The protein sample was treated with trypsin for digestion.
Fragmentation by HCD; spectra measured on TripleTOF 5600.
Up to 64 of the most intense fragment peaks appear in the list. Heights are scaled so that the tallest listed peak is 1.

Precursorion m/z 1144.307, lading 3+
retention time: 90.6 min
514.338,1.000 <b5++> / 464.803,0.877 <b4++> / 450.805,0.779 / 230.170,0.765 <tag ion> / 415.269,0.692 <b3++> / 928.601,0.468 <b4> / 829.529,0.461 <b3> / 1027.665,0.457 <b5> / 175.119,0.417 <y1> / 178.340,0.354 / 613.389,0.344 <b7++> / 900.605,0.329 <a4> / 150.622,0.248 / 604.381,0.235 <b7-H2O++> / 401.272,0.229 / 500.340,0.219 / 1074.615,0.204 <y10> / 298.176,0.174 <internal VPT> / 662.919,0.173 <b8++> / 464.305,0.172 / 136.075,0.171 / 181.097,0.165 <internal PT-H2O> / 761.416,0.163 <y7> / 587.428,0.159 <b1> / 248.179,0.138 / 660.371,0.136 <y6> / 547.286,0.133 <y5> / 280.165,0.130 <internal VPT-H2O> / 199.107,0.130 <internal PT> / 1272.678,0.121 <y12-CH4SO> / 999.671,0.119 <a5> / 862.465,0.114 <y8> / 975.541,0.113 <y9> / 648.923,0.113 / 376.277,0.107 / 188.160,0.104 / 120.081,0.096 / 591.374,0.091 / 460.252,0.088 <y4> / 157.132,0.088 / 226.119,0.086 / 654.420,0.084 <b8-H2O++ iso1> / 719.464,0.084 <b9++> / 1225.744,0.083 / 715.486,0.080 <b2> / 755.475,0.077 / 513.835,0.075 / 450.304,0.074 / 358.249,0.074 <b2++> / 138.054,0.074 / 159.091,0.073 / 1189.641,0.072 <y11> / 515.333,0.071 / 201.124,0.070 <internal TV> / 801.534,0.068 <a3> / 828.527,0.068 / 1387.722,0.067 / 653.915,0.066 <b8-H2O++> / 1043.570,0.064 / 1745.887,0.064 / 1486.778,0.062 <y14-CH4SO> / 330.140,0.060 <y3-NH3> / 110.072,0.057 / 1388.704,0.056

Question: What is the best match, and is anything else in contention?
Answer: (tmt)-K(tmt)QNVVPTVLALGSDVDM(ox)DVLTTLSLGDR (0.99)

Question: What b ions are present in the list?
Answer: b1, b2, b3, b4, b5, b7, b8 and b9.

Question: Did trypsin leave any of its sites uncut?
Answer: 1, located after K1.

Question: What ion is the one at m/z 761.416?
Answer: The annotation at m/z 761.416 is y7, which stands for the last 7 residues (TLSLGDR), charge 1+.

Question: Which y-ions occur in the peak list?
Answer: y1, y4, y5, y6, y7, y8, y9, y10 and y11.